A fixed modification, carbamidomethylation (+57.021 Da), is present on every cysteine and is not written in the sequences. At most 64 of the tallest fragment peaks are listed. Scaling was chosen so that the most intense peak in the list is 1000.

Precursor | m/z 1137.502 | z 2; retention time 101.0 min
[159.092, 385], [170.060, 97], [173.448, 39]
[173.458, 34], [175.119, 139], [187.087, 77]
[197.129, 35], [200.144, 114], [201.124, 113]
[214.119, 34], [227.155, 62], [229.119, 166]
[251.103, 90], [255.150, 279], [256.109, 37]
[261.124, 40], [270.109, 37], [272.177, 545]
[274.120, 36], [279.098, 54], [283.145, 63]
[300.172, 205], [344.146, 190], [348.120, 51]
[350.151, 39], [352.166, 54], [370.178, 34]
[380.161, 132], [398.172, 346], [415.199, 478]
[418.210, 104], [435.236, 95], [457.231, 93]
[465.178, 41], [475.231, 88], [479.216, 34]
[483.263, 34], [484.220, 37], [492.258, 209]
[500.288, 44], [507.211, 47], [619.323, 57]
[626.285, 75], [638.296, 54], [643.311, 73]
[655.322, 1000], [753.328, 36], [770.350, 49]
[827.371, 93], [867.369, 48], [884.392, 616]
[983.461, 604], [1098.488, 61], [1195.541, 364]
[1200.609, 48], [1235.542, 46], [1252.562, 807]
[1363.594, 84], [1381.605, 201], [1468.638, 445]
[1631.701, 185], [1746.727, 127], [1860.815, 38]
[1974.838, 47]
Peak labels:
159.092 → Imm-W
175.119 → y1
201.124 → LD-CO internal
214.119 → VGG internal
229.119 → LD internal
251.103 → YS internal
261.124 → PY internal
270.109 → GPD internal
272.177 → a2
279.098 → DY internal
300.172 → b2
344.146 → DLD internal
415.199 → b3
418.210 → y3-NH3
435.236 → y3
457.231 → LDLD internal
475.231 → y4-NH3
479.216 → LDYS internal
492.258 → y4
507.211 → DLDY internal
638.296 → y5-NH3
643.311 → b5
655.322 → y5
753.328 → y6-NH3
770.350 → y6
827.371 → y7
867.369 → y8-NH3
884.392 → y8
983.461 → y9
1098.488 → y10
1195.541 → y11
1235.542 → y12-NH3
1252.562 → y12
1363.594 → y13-H2O
1381.605 → y13
1468.638 → y14
1631.701 → y15
1746.727 → y16
1974.838 → y18
Candidate: WLDLDYSEGPDVGGDYGPYR
Assignment confidence: confident, 99%
Other candidates: n/a
Calculated mass: 2272.9913 Da
Explained intensity: 81%
Backbone bonds with an ion: 17 of 19
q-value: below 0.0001
Species: Fusobacterium nucleatum
Observed mass: 2272.989 Da

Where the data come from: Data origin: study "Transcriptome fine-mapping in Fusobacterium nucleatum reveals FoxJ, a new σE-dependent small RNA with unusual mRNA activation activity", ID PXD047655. organism=Fusobacterium nucleatum subsp. nucleatum ATCC 23726. Recorded for this sample: strain: ATCC 23726; material: cells; genome: NZ_CP028109.1. The sample was digested using trypsin. These are HCD spectra acquired on Orbitrap Fusion.